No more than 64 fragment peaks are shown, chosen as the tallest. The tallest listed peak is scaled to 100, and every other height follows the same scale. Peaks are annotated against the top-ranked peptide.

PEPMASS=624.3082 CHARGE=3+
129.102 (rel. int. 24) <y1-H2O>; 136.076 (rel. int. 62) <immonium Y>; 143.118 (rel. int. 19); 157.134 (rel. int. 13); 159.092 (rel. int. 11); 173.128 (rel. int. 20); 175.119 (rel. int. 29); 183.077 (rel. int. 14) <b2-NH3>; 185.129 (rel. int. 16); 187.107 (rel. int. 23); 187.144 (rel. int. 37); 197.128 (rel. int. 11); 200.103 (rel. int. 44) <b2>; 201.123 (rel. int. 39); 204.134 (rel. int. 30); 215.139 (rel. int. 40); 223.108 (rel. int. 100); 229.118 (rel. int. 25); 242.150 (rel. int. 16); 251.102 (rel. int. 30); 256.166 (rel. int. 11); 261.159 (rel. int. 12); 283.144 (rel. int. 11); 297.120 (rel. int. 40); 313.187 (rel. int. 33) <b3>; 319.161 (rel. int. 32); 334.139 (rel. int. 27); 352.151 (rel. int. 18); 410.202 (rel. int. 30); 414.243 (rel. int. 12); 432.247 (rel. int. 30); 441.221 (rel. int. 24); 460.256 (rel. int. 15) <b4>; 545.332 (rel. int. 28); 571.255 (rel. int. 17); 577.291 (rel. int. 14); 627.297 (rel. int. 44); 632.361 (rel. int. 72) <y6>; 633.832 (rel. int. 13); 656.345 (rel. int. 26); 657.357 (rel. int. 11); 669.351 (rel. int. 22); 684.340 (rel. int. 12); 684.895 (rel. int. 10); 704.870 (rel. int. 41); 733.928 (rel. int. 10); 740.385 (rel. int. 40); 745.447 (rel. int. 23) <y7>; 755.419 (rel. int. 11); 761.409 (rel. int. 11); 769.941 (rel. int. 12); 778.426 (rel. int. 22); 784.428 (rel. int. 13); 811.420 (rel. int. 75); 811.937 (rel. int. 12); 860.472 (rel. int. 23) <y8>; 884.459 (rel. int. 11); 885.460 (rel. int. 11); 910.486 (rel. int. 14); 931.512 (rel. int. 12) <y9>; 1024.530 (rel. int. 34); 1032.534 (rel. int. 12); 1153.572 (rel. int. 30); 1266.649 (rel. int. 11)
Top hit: AQLFYDSDADLGLLN[Deamidated]SK
Est. probability: 80%
Observed mass: 1869.903 Da

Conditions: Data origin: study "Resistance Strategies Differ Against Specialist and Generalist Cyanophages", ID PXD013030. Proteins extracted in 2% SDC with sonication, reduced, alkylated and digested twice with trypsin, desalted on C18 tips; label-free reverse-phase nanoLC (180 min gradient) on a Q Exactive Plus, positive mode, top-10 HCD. The sample: organism: Synechococcus; treatment: cyanophage infection. For digestion, trypsin was used. Ions fragmented via HCD.